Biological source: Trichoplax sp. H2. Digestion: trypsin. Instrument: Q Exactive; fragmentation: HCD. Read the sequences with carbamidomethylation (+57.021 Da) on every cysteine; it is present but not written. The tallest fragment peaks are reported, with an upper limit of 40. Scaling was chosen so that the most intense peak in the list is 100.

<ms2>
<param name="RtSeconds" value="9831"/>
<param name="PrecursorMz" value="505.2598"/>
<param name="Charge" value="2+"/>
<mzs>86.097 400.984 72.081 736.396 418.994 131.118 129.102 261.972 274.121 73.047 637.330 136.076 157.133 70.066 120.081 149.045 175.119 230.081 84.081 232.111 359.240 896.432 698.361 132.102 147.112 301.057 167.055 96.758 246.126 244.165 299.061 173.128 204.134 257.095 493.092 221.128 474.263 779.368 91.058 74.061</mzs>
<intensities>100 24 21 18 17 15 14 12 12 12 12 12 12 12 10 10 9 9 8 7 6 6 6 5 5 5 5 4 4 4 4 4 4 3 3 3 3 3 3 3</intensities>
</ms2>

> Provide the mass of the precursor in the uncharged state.
From (m/z − 1.00728) × 2 we get 1008.505 Da.

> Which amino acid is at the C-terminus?
Arginine, symbol R.

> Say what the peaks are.
86.10 is imm(L/I); 72.08 is imm(V); 736.40 is y6; 274.12 is b2; 637.33 is y5; 136.08 is imm(Y); 175.12 is y1; 359.24 is y3; 896.43 is y7; 246.13 is a2; 474.26 is y4

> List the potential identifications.
* ICVYDALR: firm, 99%

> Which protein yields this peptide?
Amidohydrolase 3 domain-containing protein (TRIADDRAFT_62053, B3SCP8, Trichoplax adhaerens), residues 532 to 539; number of other genes with the same peptide: 1.